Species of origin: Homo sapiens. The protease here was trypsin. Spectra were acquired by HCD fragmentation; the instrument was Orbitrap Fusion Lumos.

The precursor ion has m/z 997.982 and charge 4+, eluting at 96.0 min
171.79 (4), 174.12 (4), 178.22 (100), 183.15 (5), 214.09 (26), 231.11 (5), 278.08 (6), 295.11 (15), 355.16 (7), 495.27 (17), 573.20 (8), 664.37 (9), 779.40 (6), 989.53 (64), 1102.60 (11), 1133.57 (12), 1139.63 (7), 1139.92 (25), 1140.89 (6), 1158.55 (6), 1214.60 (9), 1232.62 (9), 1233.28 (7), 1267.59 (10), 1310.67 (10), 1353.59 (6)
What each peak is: [(664.37, "y5"), (779.40, "y6 +D"), (989.53, "y8 +PL"), (495.27, "y8 2+"), (295.11, "b2 +FM(ox)"), (573.20, "b4 +YD"), (231.11, "b2-CH4SO"), (355.16, "internal-PEQ")]
Top hit: FM(ox)YDPQTDQNIK(gg)INDRFEFPEQLPLDEFLQK - about even